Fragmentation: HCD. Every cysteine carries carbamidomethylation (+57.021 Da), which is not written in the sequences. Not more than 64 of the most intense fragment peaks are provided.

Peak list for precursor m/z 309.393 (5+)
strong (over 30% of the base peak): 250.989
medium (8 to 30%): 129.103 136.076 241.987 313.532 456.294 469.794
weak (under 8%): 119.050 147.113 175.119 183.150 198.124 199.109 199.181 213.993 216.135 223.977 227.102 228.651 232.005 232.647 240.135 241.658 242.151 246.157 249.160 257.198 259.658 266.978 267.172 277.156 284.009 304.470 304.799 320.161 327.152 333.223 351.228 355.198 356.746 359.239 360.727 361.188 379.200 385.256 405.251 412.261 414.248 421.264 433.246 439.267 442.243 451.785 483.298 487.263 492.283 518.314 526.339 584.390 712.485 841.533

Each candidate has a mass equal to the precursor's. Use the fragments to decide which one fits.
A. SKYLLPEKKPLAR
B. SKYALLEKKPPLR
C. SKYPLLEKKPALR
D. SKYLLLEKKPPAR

SKYLLPEKKPLAR, candidate A.

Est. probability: 0.99
Ion assignments: {"136.08": "Imm-Y", "175.12": "y1", "198.12": "b2-H2O", "199.11": "b2-NH3", "216.14": "b2", "227.10": "internal-PE", "228.65": "y4++", "246.16": "y2", "249.16": "internal-YL-CO", "257.20": "internal-KK", "277.16": "internal-YL", "313.53": "y8+++", "351.23": "y9+++", "355.20": "internal-PEK", "356.75": "y6++", "359.24": "y3", "361.19": "b3-H2O", "379.20": "b3", "405.25": "internal-KYL", "412.26": "y7-H2O++", "421.26": "y7++", "439.27": "y4-NH3", "456.29": "y4", "469.79": "y8++", "483.30": "internal-PEKK", "492.28": "b4", "526.34": "y9++", "584.39": "y5", "712.49": "y6", "841.53": "y7"}